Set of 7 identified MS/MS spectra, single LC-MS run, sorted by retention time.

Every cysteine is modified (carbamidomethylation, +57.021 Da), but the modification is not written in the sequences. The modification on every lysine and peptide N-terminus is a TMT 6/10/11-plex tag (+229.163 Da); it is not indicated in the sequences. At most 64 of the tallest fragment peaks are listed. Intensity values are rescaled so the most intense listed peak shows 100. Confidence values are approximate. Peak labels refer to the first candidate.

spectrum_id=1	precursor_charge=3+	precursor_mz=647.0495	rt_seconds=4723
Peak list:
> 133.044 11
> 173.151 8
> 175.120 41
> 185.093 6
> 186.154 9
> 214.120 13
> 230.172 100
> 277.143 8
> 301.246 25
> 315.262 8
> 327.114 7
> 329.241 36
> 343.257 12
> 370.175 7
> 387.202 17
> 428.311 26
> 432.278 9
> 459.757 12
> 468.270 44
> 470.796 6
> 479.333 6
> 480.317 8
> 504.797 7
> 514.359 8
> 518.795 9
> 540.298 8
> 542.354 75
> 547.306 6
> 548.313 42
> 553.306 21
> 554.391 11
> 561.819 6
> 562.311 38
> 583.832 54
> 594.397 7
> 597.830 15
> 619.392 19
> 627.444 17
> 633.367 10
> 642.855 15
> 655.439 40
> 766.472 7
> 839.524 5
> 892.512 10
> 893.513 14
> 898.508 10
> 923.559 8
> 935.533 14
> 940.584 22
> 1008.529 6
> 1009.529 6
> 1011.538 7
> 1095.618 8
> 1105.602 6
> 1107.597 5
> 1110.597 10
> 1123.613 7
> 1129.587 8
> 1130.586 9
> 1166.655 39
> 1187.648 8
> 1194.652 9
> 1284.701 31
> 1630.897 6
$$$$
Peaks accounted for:
175.120  y(1)+ +R
387.202  y(3)+ +PD
940.584  y(6)+ +PVK
470.796  y(6)++
1187.648  y(8)+ +SC
1284.701  y(9)+ +P
642.855  y(9)++
329.241  b(1)+ +V
428.311  b(2)+ +V
542.354  b(3)+ +N
655.439  b(4)+ +L
839.524  b(6)+ +PS
370.175  y(3)-NH3+
923.559  y(6)-NH3+
301.246  a(1)+
514.359  a(3)+
627.444  a(4)+
554.391  internal PVK
766.472  internal PVKPD
898.508  internal PSCPVK
133.044  imm C(cam)
230.172  intact tag
Possible peptides:
- VVNLPSCPVKPDR (confidence 99%)
Mods: only the fixed ones
Precursor mass error: +7.2 ppm
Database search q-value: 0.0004
Order taken from the database: P8-K10, P11-D12

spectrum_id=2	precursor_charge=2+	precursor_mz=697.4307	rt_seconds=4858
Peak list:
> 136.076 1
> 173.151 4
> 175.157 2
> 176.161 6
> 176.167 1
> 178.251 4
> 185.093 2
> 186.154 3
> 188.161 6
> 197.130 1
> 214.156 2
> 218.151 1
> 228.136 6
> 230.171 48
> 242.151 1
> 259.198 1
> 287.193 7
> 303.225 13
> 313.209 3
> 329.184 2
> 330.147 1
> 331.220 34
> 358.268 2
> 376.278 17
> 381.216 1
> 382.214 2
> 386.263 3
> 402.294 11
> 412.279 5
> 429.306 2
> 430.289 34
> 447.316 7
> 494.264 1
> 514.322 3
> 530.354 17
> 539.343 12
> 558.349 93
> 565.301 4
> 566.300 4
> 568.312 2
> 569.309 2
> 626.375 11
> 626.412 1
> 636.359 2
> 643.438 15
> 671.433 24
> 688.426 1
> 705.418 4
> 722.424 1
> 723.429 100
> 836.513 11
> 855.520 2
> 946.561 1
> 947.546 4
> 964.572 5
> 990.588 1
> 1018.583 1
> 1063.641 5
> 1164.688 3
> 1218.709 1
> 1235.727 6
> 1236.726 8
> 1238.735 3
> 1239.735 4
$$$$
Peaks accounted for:
376.278  y(1)+ +K
539.343  y(2)+ +Y
626.375  y(3)+ +S
723.429  y(4)+ +P
836.513  y(5)+ +I
964.572  y(6)+ +Q
1063.641  y(7)+ +V
331.220  b(1)+ +T
430.289  b(2)+ +V
558.349  b(3)+ +Q
671.433  b(4)+ +I
855.520  b(6)+ +PS
1018.583  b(7)+ +Y
358.268  y(1)-H2O+
705.418  y(4)-H2O+
946.561  y(6)-H2O+
947.546  y(6)-NH3+
412.279  b(2)-H2O+
303.225  a(1)+
402.294  a(2)+
530.354  a(3)+
643.438  a(4)+
990.588  a(7)+
688.426  precursor-H2O++
185.093  internal PS
214.156  internal QI-CO
228.136  internal VQ
242.151  internal QI
136.076  imm Y
230.171  intact tag
Possible peptides:
- TVQIPSYK (confidence 99%)
Mods: only the fixed ones
Precursor mass error: +6.2 ppm
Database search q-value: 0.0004
Order taken from the database: none

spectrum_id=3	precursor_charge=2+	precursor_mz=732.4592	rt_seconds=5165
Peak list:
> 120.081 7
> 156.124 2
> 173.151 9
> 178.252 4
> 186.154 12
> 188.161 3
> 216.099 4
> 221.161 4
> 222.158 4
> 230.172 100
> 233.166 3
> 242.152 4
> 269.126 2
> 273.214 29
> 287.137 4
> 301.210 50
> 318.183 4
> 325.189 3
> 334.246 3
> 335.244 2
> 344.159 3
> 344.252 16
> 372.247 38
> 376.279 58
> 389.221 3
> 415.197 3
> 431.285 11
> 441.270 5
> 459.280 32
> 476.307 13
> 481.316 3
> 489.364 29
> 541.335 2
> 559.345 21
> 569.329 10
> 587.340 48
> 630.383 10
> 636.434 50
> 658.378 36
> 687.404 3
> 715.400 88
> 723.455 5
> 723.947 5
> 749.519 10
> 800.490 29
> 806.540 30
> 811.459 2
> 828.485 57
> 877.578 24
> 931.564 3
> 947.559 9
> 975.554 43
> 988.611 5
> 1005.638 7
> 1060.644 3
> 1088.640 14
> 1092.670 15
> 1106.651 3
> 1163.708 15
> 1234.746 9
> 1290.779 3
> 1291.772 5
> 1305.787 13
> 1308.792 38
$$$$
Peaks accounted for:
376.279  y(1)+ +K
489.364  y(2)+ +I
636.434  y(3)+ +F
749.519  y(4)+ +I
806.540  y(5)+ +G
877.578  y(6)+ +A
1005.638  y(7)+ +Q
1092.670  y(8)+ +S
1163.708  y(9)+ +A
301.210  b(1)+ +A
372.247  b(2)+ +A
459.280  b(3)+ +S
587.340  b(4)+ +Q
658.378  b(5)+ +A
715.400  b(6)+ +G
828.485  b(7)+ +I
975.554  b(8)+ +F
1088.640  b(9)+ +I
988.611  y(7)-NH3+
441.270  b(3)-H2O+
569.329  b(4)-H2O+
811.459  b(7)-NH3+
273.214  a(1)+
344.252  a(2)+
431.285  a(3)+
559.345  a(4)+
630.383  a(5)+
687.404  a(6)+
800.490  a(7)+
947.559  a(8)+
1060.644  a(9)+
723.455  precursor-H2O++
723.947  precursor-NH3++
216.099  internal SQ
242.152  internal AGI
269.126  internal ASQ-H2O
287.137  internal ASQ
318.183  internal GIF
344.159  internal SQAG
389.221  internal AGIF
120.081  imm F
230.172  intact tag
Possible peptides:
- AASQAGIFIK (confidence 99%)
Mods: only the fixed ones
Precursor mass error: +8.5 ppm
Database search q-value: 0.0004
Order taken from the database: none

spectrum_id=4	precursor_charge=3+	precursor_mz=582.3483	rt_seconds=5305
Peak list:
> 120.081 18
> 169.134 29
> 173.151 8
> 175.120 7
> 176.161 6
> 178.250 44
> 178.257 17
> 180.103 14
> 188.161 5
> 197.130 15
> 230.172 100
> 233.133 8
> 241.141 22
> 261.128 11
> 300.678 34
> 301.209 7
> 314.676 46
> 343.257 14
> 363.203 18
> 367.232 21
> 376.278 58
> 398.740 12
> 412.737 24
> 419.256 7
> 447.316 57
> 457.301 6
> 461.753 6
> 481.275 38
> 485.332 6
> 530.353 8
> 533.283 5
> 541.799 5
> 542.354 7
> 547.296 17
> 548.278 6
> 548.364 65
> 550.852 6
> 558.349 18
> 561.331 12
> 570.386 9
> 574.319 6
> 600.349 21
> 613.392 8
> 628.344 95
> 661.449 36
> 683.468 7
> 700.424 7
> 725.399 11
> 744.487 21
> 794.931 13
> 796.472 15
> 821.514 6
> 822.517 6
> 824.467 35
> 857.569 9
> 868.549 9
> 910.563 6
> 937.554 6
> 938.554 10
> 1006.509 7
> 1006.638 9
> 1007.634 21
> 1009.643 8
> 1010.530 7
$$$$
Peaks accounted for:
376.278  y(1)+ +K
447.316  y(2)+ +A
548.364  y(3)+ +T
661.449  y(4)+ +L
367.232  b(1)+ +H
481.275  b(2)+ +N
241.141  b(2)++
628.344  b(3)+ +F
314.676  b(3)++
725.399  b(4)+ +P
363.203  b(4)++
824.467  b(5)+ +V
412.737  b(5)++
937.554  b(6)+ +I
530.353  y(3)-H2O+
744.487  y(5)-CH4SO+
857.569  y(6)-CH4SO+
600.349  a(3)+
796.472  a(5)+
169.134  internal PV-CO
197.130  internal PV
233.133  internal IM(+15.99)-CO
261.128  internal IM(+15.99)
120.081  imm F
230.172  intact tag
Possible peptides:
- HNFPVIM(+15.99)LTAK (confidence 99%)
Mods: oxidation on M7
Precursor mass error: +6.8 ppm
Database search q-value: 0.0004
Order taken from the database: none

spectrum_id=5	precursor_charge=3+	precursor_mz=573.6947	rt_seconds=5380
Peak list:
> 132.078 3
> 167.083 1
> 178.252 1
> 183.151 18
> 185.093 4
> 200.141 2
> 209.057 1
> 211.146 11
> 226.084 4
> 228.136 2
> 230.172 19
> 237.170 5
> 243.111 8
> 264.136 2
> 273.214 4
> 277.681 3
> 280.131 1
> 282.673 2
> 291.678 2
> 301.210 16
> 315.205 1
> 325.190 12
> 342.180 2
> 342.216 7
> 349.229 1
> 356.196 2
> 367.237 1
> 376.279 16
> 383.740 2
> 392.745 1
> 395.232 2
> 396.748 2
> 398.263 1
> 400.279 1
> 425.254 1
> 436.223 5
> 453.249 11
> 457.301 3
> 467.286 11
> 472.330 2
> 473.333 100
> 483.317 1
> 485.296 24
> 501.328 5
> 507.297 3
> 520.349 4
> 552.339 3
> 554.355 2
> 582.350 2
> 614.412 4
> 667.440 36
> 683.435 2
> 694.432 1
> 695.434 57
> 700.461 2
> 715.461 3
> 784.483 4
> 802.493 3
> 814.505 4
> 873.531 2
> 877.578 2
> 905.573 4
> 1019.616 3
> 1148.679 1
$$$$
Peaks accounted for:
376.279  y(1)+ +K
473.333  y(2)+ +P
237.170  y(2)++
700.461  y(4)+ +QV
814.505  y(5)+ +N
301.210  b(1)+ +A
398.263  b(2)+ +P
485.296  b(3)+ +S
582.350  b(4)+ +P
695.434  b(5)+ +I
905.573  b(7)+ +PL
1019.616  b(8)+ +N
683.435  y(4)-NH3+
467.286  b(3)-H2O+
273.214  a(1)+
457.301  a(3)+
554.355  a(4)+
667.440  a(5)+
877.578  a(7)+
167.083  internal PS-H2O
183.151  internal PI-CO
185.093  internal PS
200.141  internal LN-CO
211.146  internal PI
228.136  internal LN
243.111  internal NQ
325.190  internal PLN
342.180  internal NQV
356.196  internal LNQ
395.232  internal PSPI
453.249  internal PLNQ
230.172  intact tag
Possible peptides:
- APSPIPLNQVPK (confidence 99%)
Mods: only the fixed ones
Precursor mass error: +7.3 ppm
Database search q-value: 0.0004
Order taken from the database: P6-L7, Q9-V10

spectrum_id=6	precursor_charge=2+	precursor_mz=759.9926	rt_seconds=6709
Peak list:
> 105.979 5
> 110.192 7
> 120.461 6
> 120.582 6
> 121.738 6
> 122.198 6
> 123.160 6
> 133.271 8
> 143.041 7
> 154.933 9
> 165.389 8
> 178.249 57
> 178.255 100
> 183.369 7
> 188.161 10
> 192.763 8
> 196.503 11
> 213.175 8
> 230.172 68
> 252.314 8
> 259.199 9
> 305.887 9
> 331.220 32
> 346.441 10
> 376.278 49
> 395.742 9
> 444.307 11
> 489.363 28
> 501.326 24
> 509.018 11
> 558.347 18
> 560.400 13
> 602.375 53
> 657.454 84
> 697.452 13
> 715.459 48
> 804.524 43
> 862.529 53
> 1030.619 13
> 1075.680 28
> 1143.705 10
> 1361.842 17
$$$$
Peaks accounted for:
376.278  y(1)+ +K
489.363  y(2)+ +L
560.400  y(3)+ +A
657.454  y(4)+ +P
804.524  y(5)+ +F
1075.680  y(8)+ +GTI
331.220  b(1)+ +T
444.307  b(2)+ +L
501.326  b(3)+ +G
602.375  b(4)+ +T
715.459  b(5)+ +I
862.529  b(6)+ +F
1030.619  b(8)+ +PA
1143.705  b(9)+ +L
697.452  b(5)-H2O+
230.172  intact tag
Possible peptides:
- TLGTIFPALK (confidence 99%)
Mods: only the fixed ones
Precursor mass error: +7.9 ppm
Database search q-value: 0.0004
Order taken from the database: none

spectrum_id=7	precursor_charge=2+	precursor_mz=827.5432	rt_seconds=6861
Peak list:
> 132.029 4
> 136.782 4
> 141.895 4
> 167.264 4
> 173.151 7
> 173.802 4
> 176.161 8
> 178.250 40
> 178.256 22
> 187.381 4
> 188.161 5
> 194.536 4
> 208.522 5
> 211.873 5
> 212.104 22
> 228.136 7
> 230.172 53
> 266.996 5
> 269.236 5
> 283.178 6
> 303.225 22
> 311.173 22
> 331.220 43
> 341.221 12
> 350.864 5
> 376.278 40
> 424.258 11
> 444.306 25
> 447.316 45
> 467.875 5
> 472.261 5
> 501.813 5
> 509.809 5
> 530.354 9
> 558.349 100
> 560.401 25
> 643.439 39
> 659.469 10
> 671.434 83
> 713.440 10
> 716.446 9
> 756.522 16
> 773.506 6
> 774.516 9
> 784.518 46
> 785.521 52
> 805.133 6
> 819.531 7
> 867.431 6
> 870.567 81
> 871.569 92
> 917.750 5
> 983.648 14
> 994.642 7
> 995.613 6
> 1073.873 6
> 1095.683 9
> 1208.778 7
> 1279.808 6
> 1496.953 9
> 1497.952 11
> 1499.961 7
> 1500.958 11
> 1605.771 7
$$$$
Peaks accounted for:
376.278  y(1)+ +K
447.316  y(2)+ +A
560.401  y(3)+ +L
659.469  y(4)+ +V
773.506  y(5)+ +N
870.567  y(6)+ +P
983.648  y(7)+ +L
331.220  b(1)+ +T
444.306  b(2)+ +L
558.349  b(3)+ +N
671.434  b(4)+ +L
784.518  b(5)+ +L
995.613  b(7)+ +PN
303.225  a(1)+
530.354  a(3)+
643.439  a(4)+
756.522  a(5)+
212.104  internal PN
228.136  internal LN
311.173  internal PNV
341.221  internal LNL
424.258  internal LPNV
230.172  intact tag
Possible peptides:
- TLNLLPNVLAK (confidence 99%)
Mods: only the fixed ones
Precursor mass error: +7.5 ppm
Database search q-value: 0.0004
Order taken from the database: none

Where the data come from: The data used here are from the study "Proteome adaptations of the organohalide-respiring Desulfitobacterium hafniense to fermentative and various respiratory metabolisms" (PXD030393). Biological source: Desulfitobacterium hafniense DCB-2. Sample conditions: strain: DCB-2; material: cells; extract: OFF-Gel peptide fraction; fraction: 12. Digestion: trypsin. MS/MS on Orbitrap Fusion Lumos, fragmentation by HCD.